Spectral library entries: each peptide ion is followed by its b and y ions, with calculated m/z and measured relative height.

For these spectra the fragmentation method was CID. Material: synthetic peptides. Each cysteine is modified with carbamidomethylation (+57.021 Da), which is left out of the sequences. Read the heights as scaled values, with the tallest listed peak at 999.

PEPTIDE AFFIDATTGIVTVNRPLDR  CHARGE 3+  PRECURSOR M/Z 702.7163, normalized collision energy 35
202.119	1	y3^2
219.113	194	b2
290.146	8	y2
328.696	18	y5^2
366.181	510	b3
385.717	29	y6^2
403.230	1	y3
435.251	55	y7^2
479.265	246	b4
485.775	121	y8^2
500.283	28	y4
535.309	112	y9^2
591.851	146	y10^2
594.292	200	b5
620.362	644	y11^2
656.384	47	y5
665.329	243	b6
670.886	534	y12^2
756.928	999	y14^2
766.377	104	b7
770.427	21	y6
803.933	40	b15^2
852.459	114	b16^2
867.425	795	b8
869.495	49	y7
909.001	86	b17^2
924.446	125	b9
970.543	23	y8
1037.530	77	b10
1069.611	6	y9
1136.599	28	b11
1182.695	6	y10
1237.646	3	b12
1239.717	18	y11
1336.715	3	b13

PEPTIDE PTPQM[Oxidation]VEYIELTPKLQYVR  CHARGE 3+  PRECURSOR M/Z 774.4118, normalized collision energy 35
274.187	1	y2
296.160	2	b3
403.748	7	y6^2
424.219	12	b4
437.251	20	y3
452.274	130	y7^2
502.798	39	y8^2
559.340	78	y9^2
565.309	31	y4
571.254	23	b5
623.861	52	y10^2
670.323	85	b6
678.393	75	y5
680.403	20	y11^2
761.935	107	y12^2
799.365	48	b7
806.488	23	y6
826.456	281	y13^2
875.991	280	y14^2
878.963	30	b15^2
903.541	320	y7
949.508	538	y15^2
962.429	34	b8
1004.589	175	y8
1024.524	29	b17^2
1075.513	36	b9
1112.588	99	y18^2
1117.673	999	y9
1204.555	44	b10
1246.715	46	y10
1317.640	14	b11
1359.799	7	y11
1418.687	15	b12
1522.863	5	y12
1643.835	1	b14
1651.905	3	y13
1756.919	1	b15

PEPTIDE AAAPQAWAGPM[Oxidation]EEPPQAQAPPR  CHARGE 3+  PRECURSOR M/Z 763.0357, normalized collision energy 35
272.172	16	y2
311.171	20	b4
320.182	14	y6^2
369.224	195	y3
384.212	9	y7^2
432.738	45	y8^2
439.230	60	b5
440.262	125	y4
481.264	999	y9^2
510.267	110	b6
568.320	37	y5
610.307	11	y11^2
639.357	52	y6
683.825	28	y12^2
696.346	350	b7
732.351	153	y13^2
767.383	24	b8
767.416	24	y7
796.380	453	y15^2
824.405	64	b9
864.469	97	y8
889.420	181	y16^2
921.458	27	b10
924.939	63	y17^2
961.521	428	y9
1037.494	65	y19^2
1068.493	20	b11
1073.013	18	y20^2
1090.564	18	y10
1108.531	8	y21^2
1197.536	15	b12
1219.607	6	y11
1326.578	187	b13
1366.642	6	y12
1423.631	1	b14
1719.780	2	b17
1918.875	3	b19

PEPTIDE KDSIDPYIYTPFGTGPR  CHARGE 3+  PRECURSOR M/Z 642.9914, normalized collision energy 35
244.129	9	b2
244.135	9	y5^2
272.172	16	y2
280.140	2	b5^2
317.669	3	y6^2
328.666	3	b6^2
329.193	61	y3
331.161	4	b3
366.195	427	y7^2
410.198	20	b7^2
416.719	149	y8^2
430.241	39	y4
444.245	43	b4
466.740	100	b8^2
487.262	157	y5
498.251	120	y9^2
548.271	150	b9^2
554.793	39	y10^2
559.272	65	b5
598.795	978	b10^2
634.331	190	y6
636.325	19	y11^2
656.325	28	b6
684.851	15	y12^2
720.856	56	b12^2
731.383	999	y7
742.364	11	y13^2
749.367	15	b13^2
799.891	101	b14^2
819.388	232	b7
828.401	37	b15^2
832.431	193	y8
842.422	23	y15^2
876.928	5	b16^2
899.936	3	y16^2
932.472	263	b8
995.495	153	y9
1095.536	84	b9
1108.579	9	y10
1196.583	150	b10

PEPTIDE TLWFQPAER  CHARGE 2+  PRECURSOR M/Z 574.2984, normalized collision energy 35
175.119	179	y1
215.139	106	b2
304.162	115	y2
374.193	91	y6^2
375.199	55	y3
401.218	204	b3
467.233	999	y7^2
472.251	548	y4
523.775	175	y8^2
548.287	500	b4
600.310	273	y5
676.345	230	b5
747.378	342	y6
773.398	104	b6
844.435	138	b7
933.458	474	y7
973.478	119	b8

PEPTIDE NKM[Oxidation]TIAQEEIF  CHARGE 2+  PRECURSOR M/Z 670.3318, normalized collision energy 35
243.145	29	b2
279.170	86	y2
338.178	1	b6^2
390.181	38	b3
402.208	3	b7^2
408.213	350	y3
466.729	27	b8^2
491.228	55	b4
531.250	552	b9^2
537.255	95	y4
587.792	999	b10^2
604.312	666	b5
613.310	16	y10^2
675.349	64	b6
736.351	425	y6
803.408	237	b7
849.435	37	y7
932.451	139	b8
950.483	20	y8
1061.493	366	b9
1097.518	40	y9
1174.577	55	b10
1225.613	1	y10

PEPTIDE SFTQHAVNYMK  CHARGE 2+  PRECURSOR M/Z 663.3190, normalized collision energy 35
235.108	28	b2
278.153	61	y2
301.140	54	b5^2
336.155	25	b3
363.186	9	y6^2
386.193	29	b7^2
431.716	101	y7^2
441.217	75	y3
443.214	14	b8^2
464.214	15	b4
495.745	15	y8^2
524.746	59	b9^2
546.269	490	y9^2
555.260	209	y4
590.266	35	b10^2
601.273	151	b5
619.803	123	y10^2
654.328	999	y5
672.310	83	b6
725.365	325	y6
771.378	155	b7
862.424	455	y7
885.421	88	b8
990.483	81	y8
1048.485	148	b9
1091.530	98	y9
1179.525	176	b10

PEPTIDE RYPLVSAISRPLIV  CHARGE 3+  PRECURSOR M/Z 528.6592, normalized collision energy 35
209.116	1	b3^2
231.170	15	y2
299.208	1	y5^2
315.192	3	b5^2
320.172	1	b2
342.724	3	y6^2
344.254	8	y3
358.708	10	b6^2
394.227	32	b7^2
399.266	20	y7^2
417.224	1	b3
434.784	15	y8^2
441.307	136	y4
450.769	145	b8^2
478.300	34	y9^2
494.285	58	b9^2
572.335	424	b10^2
584.377	1	y11^2
597.408	43	y5
620.862	3	b11^2
629.377	19	b5
677.404	154	b12^2
684.440	101	y6
714.435	2	y13^2
716.409	8	b6
733.946	999	b13^2
787.446	36	b7
797.524	40	y7
868.561	3	y8
900.530	1	b8
955.594	3	y9
1054.662	1	y10

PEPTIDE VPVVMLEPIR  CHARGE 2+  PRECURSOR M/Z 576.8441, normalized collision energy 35
175.119	12	y1
197.128	141	b2
288.203	2	y2
296.197	264	b3
314.195	1	y5^2
379.715	17	y6^2
385.256	222	y3
395.265	146	b4
429.249	8	y7^2
478.784	17	y8^2
514.298	324	y4
526.306	136	b5
527.310	999	y9^2
627.382	420	y5
639.390	135	b6
758.423	759	y6
768.432	123	b7
857.491	581	y7
865.485	3	b8
956.560	297	y8
978.569	28	b9
1053.613	35	y9

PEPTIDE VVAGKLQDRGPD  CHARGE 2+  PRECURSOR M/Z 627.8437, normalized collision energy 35
199.144	48	b2
231.098	26	y2
270.181	34	b3
288.119	17	y3
327.203	22	b4
344.156	3	y6^2
348.724	1	b7^2
406.237	1	b8^2
444.220	300	y4
455.298	62	b5
464.746	94	y8^2
484.288	64	b9^2
493.257	228	y9^2
512.799	27	b10^2
528.775	999	y10^2
559.247	118	y5
561.325	82	b11^2
568.382	123	b6
578.309	145	y11^2
687.306	168	y6
696.440	40	b7
800.390	575	y7
811.467	195	b8
928.485	50	y8
967.568	48	b9
985.506	116	y9
1024.590	44	b10
1056.543	255	y10
1121.643	2	b11
1155.612	3	y11

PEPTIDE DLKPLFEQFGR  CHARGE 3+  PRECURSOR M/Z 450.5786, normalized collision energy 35
175.119	114	y1
179.110	1	b3^2
190.108	9	y3^2
229.118	228	b2
232.140	228	y2
254.137	82	y4^2
284.179	27	b5^2
318.659	125	y5^2
357.713	191	b6^2
379.209	602	y3
392.193	96	y6^2
422.234	658	b7^2
454.266	2	b4
486.263	323	b8^2
497.261	135	y8^2
507.267	543	y4
559.798	109	b9^2
561.309	999	y9^2
567.350	217	b5
588.308	165	b10^2
636.310	163	y5
714.419	193	b6
783.378	10	y6
843.461	94	b7
971.520	18	b8